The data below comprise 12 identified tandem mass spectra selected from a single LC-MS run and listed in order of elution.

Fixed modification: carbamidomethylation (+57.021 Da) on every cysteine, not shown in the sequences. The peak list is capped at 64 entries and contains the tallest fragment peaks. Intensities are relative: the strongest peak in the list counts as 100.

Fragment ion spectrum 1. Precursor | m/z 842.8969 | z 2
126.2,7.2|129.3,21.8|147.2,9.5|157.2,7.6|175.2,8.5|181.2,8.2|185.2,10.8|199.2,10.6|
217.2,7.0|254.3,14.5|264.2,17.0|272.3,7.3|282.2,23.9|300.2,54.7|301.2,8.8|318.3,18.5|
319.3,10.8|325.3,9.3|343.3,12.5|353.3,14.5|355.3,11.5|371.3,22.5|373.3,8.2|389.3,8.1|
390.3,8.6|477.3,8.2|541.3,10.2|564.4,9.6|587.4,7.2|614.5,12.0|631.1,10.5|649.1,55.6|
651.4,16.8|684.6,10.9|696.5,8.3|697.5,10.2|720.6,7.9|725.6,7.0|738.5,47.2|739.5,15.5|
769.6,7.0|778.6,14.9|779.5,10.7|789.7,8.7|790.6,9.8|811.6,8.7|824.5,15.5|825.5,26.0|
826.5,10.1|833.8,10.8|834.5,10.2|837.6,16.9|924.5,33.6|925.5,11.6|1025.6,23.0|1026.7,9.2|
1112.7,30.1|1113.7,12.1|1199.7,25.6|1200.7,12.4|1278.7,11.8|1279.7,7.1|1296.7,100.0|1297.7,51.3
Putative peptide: ESTAPSSTSVSSSSAATK
Estimated confidence: secure, 99%
Backbone bonds with an ion: 16 of 17; Protein match: Cilia- and flagella-associated protein 36 (A0A913Y5K5); Order taken from the database: A16-T17
Annotated peaks: 147.2 (y1), 319.3 (y3), 390.3 (y4), 477.3 (y5), 564.4 (y6), 651.4 (y7), 738.5 (y8), 837.6 (y9), 924.5 (y10), 1025.6 (y11), 1112.7 (y12), 1199.7 (y13), 1296.7 (y14), 649.1 (y14 2+), 684.6 (y15 2+), 778.6 (y17 2+), 217.2 (b2), 318.3 (b3), 389.3 (b4), 129.3 (y1-H2O), 373.3 (y4-NH3), 720.6 (y8-H2O), 1278.7 (y14-H2O), 769.6 (y17-H2O 2+), 199.2 (b2-H2O), 300.2 (b3-H2O), 371.3 (b4-H2O), 739.5 (y8 isotope), 925.5 (y10 isotope), 1026.7 (y11 isotope), 1113.7 (y12 isotope), 1200.7 (y13 isotope), 1297.7 (y14 isotope)

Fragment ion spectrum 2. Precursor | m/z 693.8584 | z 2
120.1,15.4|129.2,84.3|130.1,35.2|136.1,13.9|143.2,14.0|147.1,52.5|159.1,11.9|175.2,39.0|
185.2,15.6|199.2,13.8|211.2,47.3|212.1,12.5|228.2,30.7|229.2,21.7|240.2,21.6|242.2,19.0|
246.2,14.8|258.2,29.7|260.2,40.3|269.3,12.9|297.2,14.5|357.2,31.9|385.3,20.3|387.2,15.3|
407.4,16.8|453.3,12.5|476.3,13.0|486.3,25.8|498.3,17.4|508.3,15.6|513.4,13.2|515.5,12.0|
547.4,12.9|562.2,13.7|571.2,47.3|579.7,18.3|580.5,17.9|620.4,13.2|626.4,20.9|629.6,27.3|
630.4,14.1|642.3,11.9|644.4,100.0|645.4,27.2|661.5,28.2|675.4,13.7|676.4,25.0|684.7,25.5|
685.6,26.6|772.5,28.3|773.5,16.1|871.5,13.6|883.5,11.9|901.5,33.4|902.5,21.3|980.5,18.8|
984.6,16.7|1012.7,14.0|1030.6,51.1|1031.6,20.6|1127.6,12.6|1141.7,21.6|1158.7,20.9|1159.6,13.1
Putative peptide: (ac)-SVQEEKPASELK
Estimated confidence: secure, 99%
Backbone bonds with an ion: 10 of 11; Protein match: PurE domain-containing protein (A0A913XJA6); Order taken from the database: S9-E10
Annotated peaks: 147.1 (y1), 260.2 (y2), 476.3 (y4), 547.4 (y5), 644.4 (y6), 772.5 (y7), 901.5 (y8), 1030.6 (y9), 1158.7 (y10), 629.6 (y11 2+), 229.2 (b2), 357.2 (b3), 486.3 (b4), 1127.6 (b10), 129.2 (y1-H2O), 242.2 (y2-H2O), 626.4 (y6-H2O), 211.2 (b2-H2O), 980.5 (b9-H2O), 883.5 (y8-H2O or a8), 645.4 (y6 isotope), 773.5 (y7 isotope), 902.5 (y8 isotope), 1031.6 (y9 isotope), 1159.6 (y10 isotope)

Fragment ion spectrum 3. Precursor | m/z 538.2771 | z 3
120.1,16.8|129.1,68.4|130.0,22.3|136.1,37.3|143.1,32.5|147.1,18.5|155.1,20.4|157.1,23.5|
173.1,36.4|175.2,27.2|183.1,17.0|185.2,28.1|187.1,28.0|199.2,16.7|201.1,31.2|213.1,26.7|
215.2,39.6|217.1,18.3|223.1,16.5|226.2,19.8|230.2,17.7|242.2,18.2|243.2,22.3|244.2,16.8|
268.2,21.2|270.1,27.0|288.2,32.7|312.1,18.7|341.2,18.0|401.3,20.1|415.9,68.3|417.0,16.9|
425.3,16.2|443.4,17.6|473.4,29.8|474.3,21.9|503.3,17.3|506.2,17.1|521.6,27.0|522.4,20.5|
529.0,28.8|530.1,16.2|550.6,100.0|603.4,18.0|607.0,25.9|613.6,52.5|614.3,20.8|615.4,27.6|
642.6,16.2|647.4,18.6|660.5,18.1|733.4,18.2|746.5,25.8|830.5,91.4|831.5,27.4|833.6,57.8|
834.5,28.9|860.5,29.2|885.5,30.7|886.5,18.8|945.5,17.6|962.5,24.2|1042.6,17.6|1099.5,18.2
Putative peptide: LSEALGPDPSDEKVR
Estimated confidence: secure, 99%
Backbone bonds with an ion: 9 of 14; Protein match: Citrate synthase (A0A913X6D9); Order taken from the database: L1-S2, S10-V14
Annotated peaks: 175.2 (y1), 733.4 (y6), 830.5 (y7), 415.9 (y7 2+), 945.5 (y8), 473.4 (y8 2+), 1042.6 (y9), 1099.5 (y10), 550.6 (y10 2+), 642.6 (y12 2+), 201.1 (b2), 401.3 (b4), 183.1 (b2-H2O), 312.1 (b3-H2O), 173.1 (a2), 831.5 (y7 isotope)

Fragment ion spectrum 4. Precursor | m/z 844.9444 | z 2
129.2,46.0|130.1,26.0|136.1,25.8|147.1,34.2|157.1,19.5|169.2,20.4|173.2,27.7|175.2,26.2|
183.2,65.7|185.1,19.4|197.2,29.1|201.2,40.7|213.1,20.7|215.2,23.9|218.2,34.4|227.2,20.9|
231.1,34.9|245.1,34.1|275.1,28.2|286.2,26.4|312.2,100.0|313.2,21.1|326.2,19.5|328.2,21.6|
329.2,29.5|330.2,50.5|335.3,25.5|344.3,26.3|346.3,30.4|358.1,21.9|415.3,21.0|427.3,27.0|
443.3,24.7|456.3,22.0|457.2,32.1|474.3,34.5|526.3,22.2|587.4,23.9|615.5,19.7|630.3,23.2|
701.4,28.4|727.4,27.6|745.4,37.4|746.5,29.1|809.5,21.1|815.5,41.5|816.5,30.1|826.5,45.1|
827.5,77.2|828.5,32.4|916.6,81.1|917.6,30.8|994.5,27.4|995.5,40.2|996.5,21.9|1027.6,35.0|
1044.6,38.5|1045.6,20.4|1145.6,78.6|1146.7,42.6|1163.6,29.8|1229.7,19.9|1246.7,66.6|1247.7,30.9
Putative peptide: VTELTTQTNNLQQAK
Estimated confidence: secure, 99%
Backbone bonds with an ion: 13 of 14; Order taken from the database: V1-T2
Annotated peaks: 147.1 (y1), 218.2 (y2), 346.3 (y3), 474.3 (y4), 587.4 (y5), 701.4 (y6), 815.5 (y7), 916.6 (y8), 1044.6 (y9), 1145.6 (y10), 1246.7 (y11), 201.2 (b2), 330.2 (b3), 443.3 (b4), 129.2 (y1-H2O), 328.2 (y3-H2O), 329.2 (y3-NH3), 456.3 (y4-H2O), 1229.7 (y11-NH3), 183.2 (b2-H2O), 312.2 (b3-H2O), 526.3 (b5-H2O), 173.2 (a2), 415.3 (a4), 917.6 (y8 isotope), 1045.6 (y9 isotope), 1146.7 (y10 isotope), 1247.7 (y11 isotope)

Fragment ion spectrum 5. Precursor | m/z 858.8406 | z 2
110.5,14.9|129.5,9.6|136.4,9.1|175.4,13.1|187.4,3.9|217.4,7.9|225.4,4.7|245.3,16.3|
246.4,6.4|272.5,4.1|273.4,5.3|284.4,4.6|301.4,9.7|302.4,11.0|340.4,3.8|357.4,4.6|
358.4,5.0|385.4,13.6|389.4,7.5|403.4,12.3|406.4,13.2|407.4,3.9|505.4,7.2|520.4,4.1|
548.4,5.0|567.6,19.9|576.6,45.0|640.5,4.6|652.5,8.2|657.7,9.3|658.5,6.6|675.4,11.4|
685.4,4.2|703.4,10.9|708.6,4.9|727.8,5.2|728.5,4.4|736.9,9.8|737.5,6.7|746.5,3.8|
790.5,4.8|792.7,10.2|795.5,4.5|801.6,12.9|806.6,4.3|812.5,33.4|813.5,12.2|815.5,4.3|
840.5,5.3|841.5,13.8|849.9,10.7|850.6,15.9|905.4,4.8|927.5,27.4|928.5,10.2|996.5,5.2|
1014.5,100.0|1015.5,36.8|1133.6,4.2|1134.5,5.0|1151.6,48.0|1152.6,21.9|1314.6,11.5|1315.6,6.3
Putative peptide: DEGTYHSDCFVCAR
Estimated confidence: secure, 99%
Backbone bonds with an ion: 12 of 13; Protein match: LIM zinc-binding domain-containing protein (A0A913WX82); Order taken from the database: C12-A13
Annotated peaks: 175.4 (y1), 406.4 (y3), 505.4 (y4), 652.5 (y5), 812.5 (y6), 927.5 (y7), 1014.5 (y8), 1151.6 (y9), 576.6 (y9 2+), 1314.6 (y10), 708.6 (y11 2+), 801.6 (y13 2+), 245.3 (b2), 302.4 (b3), 403.4 (b4), 703.4 (b6), 790.5 (b7), 905.4 (b8), 389.4 (y3-NH3), 795.5 (y6-NH3), 996.5 (y8-H2O), 1133.6 (y9-H2O), 1134.5 (y9-NH3), 567.6 (y9-H2O 2+), 792.7 (y13-H2O 2+), 284.4 (b3-H2O), 385.4 (b4-H2O), 548.4 (b5-H2O), 685.4 (b6-H2O), 217.4 (a2), 675.4 (a6), 849.9 (parent-H2O 2+), 110.5 (immonium H), 136.4 (immonium Y), 407.4 (y3 isotope), 813.5 (y6 isotope), 928.5 (y7 isotope), 1015.5 (y8 isotope), 1152.6 (y9 isotope), 1315.6 (y10 isotope)

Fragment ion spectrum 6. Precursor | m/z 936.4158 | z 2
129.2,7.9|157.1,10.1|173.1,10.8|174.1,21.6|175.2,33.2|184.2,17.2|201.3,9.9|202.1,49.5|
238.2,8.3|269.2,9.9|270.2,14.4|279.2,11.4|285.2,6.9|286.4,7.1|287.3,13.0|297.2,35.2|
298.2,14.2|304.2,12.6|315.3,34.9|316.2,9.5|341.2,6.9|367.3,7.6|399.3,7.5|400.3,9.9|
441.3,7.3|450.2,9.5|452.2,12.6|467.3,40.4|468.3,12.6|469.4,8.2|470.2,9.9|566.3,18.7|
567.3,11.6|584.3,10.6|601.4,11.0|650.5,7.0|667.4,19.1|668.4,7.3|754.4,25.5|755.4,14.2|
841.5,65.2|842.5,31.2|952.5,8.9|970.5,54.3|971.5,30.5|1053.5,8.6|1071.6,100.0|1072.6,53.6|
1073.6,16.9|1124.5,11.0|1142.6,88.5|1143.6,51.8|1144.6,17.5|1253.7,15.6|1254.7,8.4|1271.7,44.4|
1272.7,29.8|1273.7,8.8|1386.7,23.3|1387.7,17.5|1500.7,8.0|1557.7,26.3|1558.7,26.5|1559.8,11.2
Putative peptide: NSIGNDEATESSTVYER
Estimated confidence: secure, 99%
Backbone bonds with an ion: 15 of 16; Protein match: Neuroglian-like (A0A913YNL4); Order taken from the database: N1-S2
Annotated peaks: 175.2 (y1), 304.2 (y2), 467.3 (y3), 566.3 (y4), 667.4 (y5), 754.4 (y6), 841.5 (y7), 970.5 (y8), 1071.6 (y9), 1142.6 (y10), 1271.7 (y11), 1386.7 (y12), 1500.7 (y13), 1557.7 (y14), 202.1 (b2), 315.3 (b3), 601.4 (b6), 157.1 (y1-H2O), 286.4 (y2-H2O), 450.2 (y3-NH3), 650.5 (y5-NH3), 952.5 (y8-H2O), 1053.5 (y9-H2O), 1124.5 (y10-H2O), 1253.7 (y11-H2O), 184.2 (b2-H2O), 297.2 (b3-H2O), 584.3 (b6-NH3), 174.1 (a2), 287.3 (a3), 668.4 (y5 isotope), 755.4 (y6 isotope), 842.5 (y7 isotope), 971.5 (y8 isotope), 1072.6 (y9 isotope), 1143.6 (y10 isotope), 1272.7 (y11 isotope), 1558.7 (y14 isotope)

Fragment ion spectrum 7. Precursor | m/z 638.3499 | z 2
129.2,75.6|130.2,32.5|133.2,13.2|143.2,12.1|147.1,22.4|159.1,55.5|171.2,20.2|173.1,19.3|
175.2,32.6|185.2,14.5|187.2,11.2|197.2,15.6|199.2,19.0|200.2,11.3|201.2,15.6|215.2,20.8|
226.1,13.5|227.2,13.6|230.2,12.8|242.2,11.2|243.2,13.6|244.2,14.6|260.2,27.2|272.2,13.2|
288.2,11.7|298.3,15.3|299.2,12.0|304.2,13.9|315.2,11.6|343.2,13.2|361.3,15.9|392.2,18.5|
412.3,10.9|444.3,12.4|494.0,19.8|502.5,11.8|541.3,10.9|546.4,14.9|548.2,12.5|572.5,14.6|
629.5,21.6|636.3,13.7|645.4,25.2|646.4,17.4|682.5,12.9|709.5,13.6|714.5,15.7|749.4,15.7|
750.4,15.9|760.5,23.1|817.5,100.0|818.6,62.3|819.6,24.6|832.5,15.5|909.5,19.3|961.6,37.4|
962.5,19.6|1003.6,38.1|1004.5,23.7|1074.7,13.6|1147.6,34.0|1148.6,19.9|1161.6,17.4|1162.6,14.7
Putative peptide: KWETELQTLK
Estimated confidence: secure, 99%
Backbone bonds with an ion: 6 of 9; Order taken from the database: T4-Q7
Annotated peaks: 147.1 (y1), 260.2 (y2), 361.3 (y3), 832.5 (y7), 961.6 (y8), 1147.6 (y9), 315.2 (b2), 444.3 (b3), 129.2 (y1-H2O), 242.2 (y2-H2O), 243.2 (y2-NH3), 343.2 (y3-H2O), 298.3 (b2-NH3), 629.5 (parent-H2O 2+), 159.1 (immonium W), 962.5 (y8 isotope), 1148.6 (y9 isotope)

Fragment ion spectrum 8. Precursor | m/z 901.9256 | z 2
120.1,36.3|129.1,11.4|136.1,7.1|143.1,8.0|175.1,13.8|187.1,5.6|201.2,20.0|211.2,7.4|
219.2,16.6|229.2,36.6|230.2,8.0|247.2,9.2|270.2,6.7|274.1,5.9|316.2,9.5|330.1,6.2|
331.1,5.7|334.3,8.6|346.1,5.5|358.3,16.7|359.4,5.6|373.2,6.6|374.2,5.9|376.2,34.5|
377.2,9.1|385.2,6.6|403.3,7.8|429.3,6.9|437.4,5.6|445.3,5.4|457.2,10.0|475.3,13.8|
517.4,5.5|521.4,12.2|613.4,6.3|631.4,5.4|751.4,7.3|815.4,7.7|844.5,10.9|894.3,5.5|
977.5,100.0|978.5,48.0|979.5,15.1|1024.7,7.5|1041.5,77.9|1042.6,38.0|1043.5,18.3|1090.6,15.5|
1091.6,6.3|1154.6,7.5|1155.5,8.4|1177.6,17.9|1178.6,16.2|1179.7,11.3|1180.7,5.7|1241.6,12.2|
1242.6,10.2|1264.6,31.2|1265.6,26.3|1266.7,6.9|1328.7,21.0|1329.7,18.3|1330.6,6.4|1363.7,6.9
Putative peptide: EVFVSSLPEM(ox)CAYVR
Estimated confidence: secure, 99%
Backbone bonds with an ion: 10 of 14; Protein match: Heme-binding protein 2 (A0A913Y2G7); Order taken from the database: E1-V2, P8-E9, M10-A12
Annotated peaks: 175.1 (y1), 274.1 (y2), 437.4 (y3), 815.4 (y6), 1041.5 (y8), 521.4 (y8 2+), 1154.6 (y9), 1241.6 (y10), 1328.7 (y11), 229.2 (b2), 376.2 (b3), 475.3 (b4), 211.2 (b2-H2O), 358.3 (b3-H2O), 457.2 (b4-H2O), 631.4 (b6-H2O), 201.2 (a2), 120.1 (immonium F), 136.1 (immonium Y), 359.4 (b3-H2O isotope), 377.2 (b3 isotope), 1042.6 (y8 isotope), 1242.6 (y10 isotope), 1329.7 (y11 isotope)

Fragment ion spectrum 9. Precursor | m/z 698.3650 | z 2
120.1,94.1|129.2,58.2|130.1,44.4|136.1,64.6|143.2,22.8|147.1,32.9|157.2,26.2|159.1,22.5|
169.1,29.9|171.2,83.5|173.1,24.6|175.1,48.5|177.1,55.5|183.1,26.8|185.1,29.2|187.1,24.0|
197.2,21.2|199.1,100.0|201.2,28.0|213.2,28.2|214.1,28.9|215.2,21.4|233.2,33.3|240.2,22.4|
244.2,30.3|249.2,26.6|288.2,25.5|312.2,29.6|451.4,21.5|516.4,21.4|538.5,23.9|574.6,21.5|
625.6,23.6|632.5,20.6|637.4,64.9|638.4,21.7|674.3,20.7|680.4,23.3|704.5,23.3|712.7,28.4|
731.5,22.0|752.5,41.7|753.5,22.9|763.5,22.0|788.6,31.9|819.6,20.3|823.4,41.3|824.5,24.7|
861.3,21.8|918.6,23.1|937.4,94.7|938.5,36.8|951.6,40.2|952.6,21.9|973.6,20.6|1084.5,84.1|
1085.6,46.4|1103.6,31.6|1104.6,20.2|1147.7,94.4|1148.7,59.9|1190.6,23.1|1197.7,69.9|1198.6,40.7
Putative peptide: VVLFNADGEYLR
Estimated confidence: secure, 99%
Backbone bonds with an ion: 9 of 11; Order taken from the database: G8-E9
Annotated peaks: 175.1 (y1), 288.2 (y2), 451.4 (y3), 637.4 (y5), 752.5 (y6), 823.4 (y7), 937.4 (y8), 1084.5 (y9), 1197.7 (y10), 199.1 (b2), 312.2 (b3), 157.2 (y1-H2O), 171.2 (a2), 120.1 (immonium F), 136.1 (immonium Y), 638.4 (y5 isotope), 753.5 (y6 isotope), 824.5 (y7 isotope), 938.5 (y8 isotope), 1085.6 (y9 isotope), 1198.6 (y10 isotope)

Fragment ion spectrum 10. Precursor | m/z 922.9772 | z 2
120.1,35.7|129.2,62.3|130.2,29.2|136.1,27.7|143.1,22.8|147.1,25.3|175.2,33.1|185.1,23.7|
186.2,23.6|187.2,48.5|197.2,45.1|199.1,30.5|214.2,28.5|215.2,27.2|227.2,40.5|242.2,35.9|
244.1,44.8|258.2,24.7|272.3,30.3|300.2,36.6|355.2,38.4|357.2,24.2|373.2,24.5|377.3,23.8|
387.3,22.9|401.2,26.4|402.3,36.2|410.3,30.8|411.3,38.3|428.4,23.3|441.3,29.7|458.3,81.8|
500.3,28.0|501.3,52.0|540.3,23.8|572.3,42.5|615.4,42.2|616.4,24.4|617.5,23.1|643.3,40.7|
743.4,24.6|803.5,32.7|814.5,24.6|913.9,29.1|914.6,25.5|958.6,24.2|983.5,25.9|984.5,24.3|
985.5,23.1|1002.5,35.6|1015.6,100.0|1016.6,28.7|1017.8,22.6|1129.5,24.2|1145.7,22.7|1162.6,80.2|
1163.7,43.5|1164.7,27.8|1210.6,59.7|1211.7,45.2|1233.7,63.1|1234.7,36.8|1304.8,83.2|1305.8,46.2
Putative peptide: QLGEIAAFGGSNIEPSVR
Estimated confidence: secure, 99%
Backbone bonds with an ion: 11 of 17; Protein match: Dystrophin (A0A913YBN7); Order taken from the database: Q1-L2, G3-E4, G10-S11, I13-E14, P15-V17
Annotated peaks: 175.2 (y1), 458.3 (y4), 814.5 (y7), 958.6 (y9), 1015.6 (y10), 1162.6 (y11), 1233.7 (y12), 1304.8 (y13), 242.2 (b2), 428.4 (b4), 1145.7 (b12), 441.3 (y4-NH3), 410.3 (b4-H2O), 411.3 (b4-NH3), 214.2 (a2), 913.9 (parent-H2O 2+), 120.1 (immonium F), 1016.6 (y10 isotope), 1163.7 (y11 isotope), 1234.7 (y12 isotope), 1305.8 (y13 isotope)

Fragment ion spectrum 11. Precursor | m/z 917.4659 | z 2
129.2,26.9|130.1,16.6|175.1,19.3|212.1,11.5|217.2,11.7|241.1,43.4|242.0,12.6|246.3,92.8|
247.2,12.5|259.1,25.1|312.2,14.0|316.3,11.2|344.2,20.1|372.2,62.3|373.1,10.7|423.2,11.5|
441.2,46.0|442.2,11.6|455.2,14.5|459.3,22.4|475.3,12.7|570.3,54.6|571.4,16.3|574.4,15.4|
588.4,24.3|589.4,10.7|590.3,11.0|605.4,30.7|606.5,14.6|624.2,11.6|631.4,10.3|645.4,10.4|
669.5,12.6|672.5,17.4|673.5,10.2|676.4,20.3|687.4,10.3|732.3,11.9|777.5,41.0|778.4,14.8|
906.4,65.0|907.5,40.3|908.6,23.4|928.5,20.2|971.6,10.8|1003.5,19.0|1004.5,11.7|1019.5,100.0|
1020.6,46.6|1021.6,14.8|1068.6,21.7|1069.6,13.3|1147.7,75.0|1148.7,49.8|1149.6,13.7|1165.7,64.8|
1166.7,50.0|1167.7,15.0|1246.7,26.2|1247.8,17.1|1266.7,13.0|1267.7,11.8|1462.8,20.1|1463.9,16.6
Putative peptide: (ac)-SEISEVKLETAPFDAR
Estimated confidence: secure, 99%
Backbone bonds with an ion: 13 of 15; Protein match: Cytochrome c oxidase subunit (A0A913Y9A2); Order taken from the database: P12-D14
Annotated peaks: 175.1 (y1), 246.3 (y2), 605.4 (y5), 676.4 (y6), 777.5 (y7), 906.4 (y8), 1019.5 (y9), 1147.7 (y10), 574.4 (y10 2+), 1246.7 (y11), 624.2 (y11 2+), 1462.8 (y13), 130.1 (b1), 259.1 (b2), 372.2 (b3), 459.3 (b4), 687.4 (b6), 928.5 (b8), 241.1 (b2-H2O), 441.2 (b4-H2O), 570.3 (b5-H2O), 669.5 (b6-H2O), 344.2 (a3 or y3-NH3), 588.4 (b5 or y5-NH3), 373.1 (b3 isotope), 442.2 (b4-H2O isotope), 571.4 (b5-H2O isotope), 606.5 (y5 isotope), 778.4 (y7 isotope), 907.5 (y8 isotope), 1020.6 (y9 isotope), 1148.7 (y10 isotope), 1247.8 (y11 isotope), 1463.9 (y13 isotope)

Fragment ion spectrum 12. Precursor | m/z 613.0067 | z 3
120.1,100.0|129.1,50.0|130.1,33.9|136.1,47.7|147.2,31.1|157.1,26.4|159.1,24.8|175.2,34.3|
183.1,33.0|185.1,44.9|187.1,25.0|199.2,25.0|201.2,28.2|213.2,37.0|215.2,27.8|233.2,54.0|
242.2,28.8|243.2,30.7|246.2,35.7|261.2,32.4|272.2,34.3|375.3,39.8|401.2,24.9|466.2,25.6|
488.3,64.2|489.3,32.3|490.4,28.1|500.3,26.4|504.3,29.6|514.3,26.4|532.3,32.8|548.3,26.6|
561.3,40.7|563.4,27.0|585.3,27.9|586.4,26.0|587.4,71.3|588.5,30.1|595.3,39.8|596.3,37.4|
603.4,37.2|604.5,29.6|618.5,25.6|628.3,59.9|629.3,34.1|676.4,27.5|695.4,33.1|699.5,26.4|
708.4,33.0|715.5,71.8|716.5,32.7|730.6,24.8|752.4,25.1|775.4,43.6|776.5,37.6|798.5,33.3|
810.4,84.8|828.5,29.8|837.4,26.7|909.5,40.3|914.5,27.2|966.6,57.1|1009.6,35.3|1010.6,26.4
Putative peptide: LPPDVGSLTELQVLEAR
Estimated confidence: secure, 99%
Backbone bonds with an ion: 8 of 16; Protein match: PDZ domain-containing protein (A0A913YDQ7); Order taken from the database: L1-D4, V5-E10
Annotated peaks: 175.2 (y1), 246.2 (y2), 375.3 (y3), 488.3 (y4), 587.4 (y5), 715.5 (y6), 828.5 (y7), 708.4 (y13 2+), 1009.6 (b10), 157.1 (y1-H2O), 504.3 (b5-H2O), 183.1 (a2), 588.5 (y5 isotope), 716.5 (y6 isotope), 1010.6 (b10 isotope)

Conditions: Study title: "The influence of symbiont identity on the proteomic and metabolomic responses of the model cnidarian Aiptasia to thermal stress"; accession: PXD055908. The sample originates from Exaiptasia diaphana. The study asks how the identity of the dinoflagellate symbiont (native Breviolum minutum versus non-native Symbiodinium microadriaticum or Durusdinium trenchii) shapes the host proteome and metabolome response of the anemone Aiptasia to heat stress. Inoculated anemones were kept at control temperature or ramped to 32 °C, with 5 replicate jars per symbiont and temperature, and the host fraction was analysed. Recorded for this sample: material: host tissue fraction (symbionts removed). Proteins were subjected to digestion with trypsin. Precursors were fragmented using HCD; instrument: Orbitrap Fusion Lumos. Fragment m/z values are accurate only to about 0.5.